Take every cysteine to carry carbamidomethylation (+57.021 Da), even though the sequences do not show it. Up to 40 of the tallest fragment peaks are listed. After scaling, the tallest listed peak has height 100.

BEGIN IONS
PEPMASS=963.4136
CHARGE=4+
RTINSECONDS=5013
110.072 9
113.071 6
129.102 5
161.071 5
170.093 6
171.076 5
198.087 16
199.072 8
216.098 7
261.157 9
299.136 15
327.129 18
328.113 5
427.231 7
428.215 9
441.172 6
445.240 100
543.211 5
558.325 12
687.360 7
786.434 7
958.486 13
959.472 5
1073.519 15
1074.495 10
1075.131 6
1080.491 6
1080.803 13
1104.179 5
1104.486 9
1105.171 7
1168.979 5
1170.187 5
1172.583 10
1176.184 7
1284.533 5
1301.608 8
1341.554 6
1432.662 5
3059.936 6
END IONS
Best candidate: [Delta:H(2)C(2)]-NGENTANGEENGAHTIANNHTDMMEVDGDVEIPSNK, probability 0.40
Observed mass: 3849.625 Da
Explained peaks:
445.240,y4
327.129,b3
198.087,b2
1073.519,y10
299.136,a3
958.486,y9
558.325,y5
1172.583,y11
428.215,y4-NH3
261.157,y2
110.072,H immonium
1301.608,y12
687.360,y6
216.098,NT internal
427.231,y4-H2O
786.434,y7
170.093,a2
113.071,a1
441.172,b4
129.102,y1-H2O
1432.662,y13

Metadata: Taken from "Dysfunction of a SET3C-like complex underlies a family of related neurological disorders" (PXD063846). Sample: Mus musculus. Immunoprecipitation of tagged baits from transfected human 293 cells; in-gel or FASP trypsin digestion; nanoLC on 50 cm EASY-Spray C18 column, 190 min gradient; Orbitrap Fusion Lumos DDA or Orbitrap Exploris 480 DIA; MaxQuant. Experimental condition: strain: Flp-In T-REx 293; material: cells; genotype: TBLR1 knockout; treatment: bait: wild-type TBLR1-mCherry. Digested with trypsin. Ion dissociation was performed by HCD.